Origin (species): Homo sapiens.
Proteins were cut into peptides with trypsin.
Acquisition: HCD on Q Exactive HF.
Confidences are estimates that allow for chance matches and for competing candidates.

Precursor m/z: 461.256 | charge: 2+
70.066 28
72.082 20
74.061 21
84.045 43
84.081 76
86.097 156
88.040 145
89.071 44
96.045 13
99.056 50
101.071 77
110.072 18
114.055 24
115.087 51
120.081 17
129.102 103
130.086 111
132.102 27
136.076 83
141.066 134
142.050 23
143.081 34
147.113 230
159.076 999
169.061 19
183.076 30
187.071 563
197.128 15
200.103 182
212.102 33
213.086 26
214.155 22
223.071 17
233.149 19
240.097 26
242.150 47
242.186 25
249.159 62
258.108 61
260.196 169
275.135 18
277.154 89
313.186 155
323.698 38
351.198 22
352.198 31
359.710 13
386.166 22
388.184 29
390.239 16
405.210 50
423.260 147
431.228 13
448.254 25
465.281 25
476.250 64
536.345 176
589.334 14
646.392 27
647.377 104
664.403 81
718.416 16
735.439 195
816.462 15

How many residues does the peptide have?
Its length is 8 residues.

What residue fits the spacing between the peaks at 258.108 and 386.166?
The two peaks differ by 128.058; this matches glutamine (Q), residue mass 128.059.

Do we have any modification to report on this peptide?
Negative.

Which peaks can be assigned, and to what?
147.113: y1 +K, 260.196: y2 +L, 423.260: y3 +Y, 536.345: y4 +L, 664.403: y5 +Q, 735.439: y6 +A, 187.071: b2 +DA, 258.108: b3 +A, 386.166: b4 +Q, 129.102: y1-H2O, 130.086: y1-NH3, 242.186: y2-H2O, 647.377: y5-NH3, 718.416: y6-NH3, 359.710: y6-NH3 2+, 169.061: b2-H2O, 240.097: b3-H2O, 88.040: a1, 159.076: a2, 115.087: internal AA-CO, 143.081: internal AA, 200.103: internal AQ, 214.155: internal QL-CO, 242.150: internal QL, 249.159: internal LY-CO, 277.154: internal LY, 313.186: internal AQL, 390.239: internal LYL, 405.210: internal QLY, 476.250: internal AQLY, 84.045: imm. Q-NH3, 84.081: imm. K-NH3, 86.097: imm. L/I, 101.071: imm. Q, 136.076: imm. Y

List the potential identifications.
DAAQLYLK (prob. 99%)

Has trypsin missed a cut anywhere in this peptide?
The peptide contains none.

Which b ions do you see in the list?
b2, b3 and b4.